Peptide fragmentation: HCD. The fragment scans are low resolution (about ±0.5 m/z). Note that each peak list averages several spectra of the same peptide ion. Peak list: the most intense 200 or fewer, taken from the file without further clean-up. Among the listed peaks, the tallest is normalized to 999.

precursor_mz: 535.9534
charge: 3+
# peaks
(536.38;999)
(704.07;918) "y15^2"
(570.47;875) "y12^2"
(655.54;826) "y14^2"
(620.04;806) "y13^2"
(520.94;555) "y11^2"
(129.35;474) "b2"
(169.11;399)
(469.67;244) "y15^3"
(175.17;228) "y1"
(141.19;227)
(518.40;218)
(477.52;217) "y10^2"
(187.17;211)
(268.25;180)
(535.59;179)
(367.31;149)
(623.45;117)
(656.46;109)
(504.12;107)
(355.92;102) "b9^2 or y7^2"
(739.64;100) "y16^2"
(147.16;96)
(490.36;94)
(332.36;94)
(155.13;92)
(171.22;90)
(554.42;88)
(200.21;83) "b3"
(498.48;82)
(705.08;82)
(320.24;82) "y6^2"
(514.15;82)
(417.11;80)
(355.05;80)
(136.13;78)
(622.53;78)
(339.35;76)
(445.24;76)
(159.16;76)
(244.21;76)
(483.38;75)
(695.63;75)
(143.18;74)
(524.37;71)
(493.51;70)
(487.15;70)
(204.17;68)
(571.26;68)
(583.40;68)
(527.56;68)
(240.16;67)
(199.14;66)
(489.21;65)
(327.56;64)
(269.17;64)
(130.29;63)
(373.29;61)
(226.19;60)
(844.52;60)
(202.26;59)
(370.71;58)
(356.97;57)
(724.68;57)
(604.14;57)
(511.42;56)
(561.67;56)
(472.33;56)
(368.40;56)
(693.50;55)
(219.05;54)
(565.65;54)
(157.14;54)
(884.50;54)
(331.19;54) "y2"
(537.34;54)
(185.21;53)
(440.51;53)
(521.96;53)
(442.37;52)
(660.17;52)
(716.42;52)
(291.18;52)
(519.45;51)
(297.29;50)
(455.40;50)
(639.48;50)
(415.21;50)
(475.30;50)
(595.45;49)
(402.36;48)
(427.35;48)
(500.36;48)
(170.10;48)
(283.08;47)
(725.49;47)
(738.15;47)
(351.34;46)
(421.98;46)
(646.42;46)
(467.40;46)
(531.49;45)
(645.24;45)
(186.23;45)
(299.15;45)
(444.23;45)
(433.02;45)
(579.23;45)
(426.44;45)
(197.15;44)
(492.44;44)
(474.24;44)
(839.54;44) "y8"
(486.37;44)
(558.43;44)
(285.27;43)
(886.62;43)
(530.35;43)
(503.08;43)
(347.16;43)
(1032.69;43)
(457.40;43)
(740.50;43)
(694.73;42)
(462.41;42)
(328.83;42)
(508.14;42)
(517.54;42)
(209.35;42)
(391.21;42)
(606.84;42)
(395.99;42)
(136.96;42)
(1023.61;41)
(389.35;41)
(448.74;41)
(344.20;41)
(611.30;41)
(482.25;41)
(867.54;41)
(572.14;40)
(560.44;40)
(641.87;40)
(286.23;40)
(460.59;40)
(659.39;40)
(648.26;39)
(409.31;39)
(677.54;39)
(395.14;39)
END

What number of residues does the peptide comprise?
Residue count: 18.

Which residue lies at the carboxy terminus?
R, that is, arginine.

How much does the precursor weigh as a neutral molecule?
1604.838 Da, the result of (m/z minus 1.00728) times 3.

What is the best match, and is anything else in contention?
GAAPAVVSGGEAGPPGRR
Probability correct: 0.99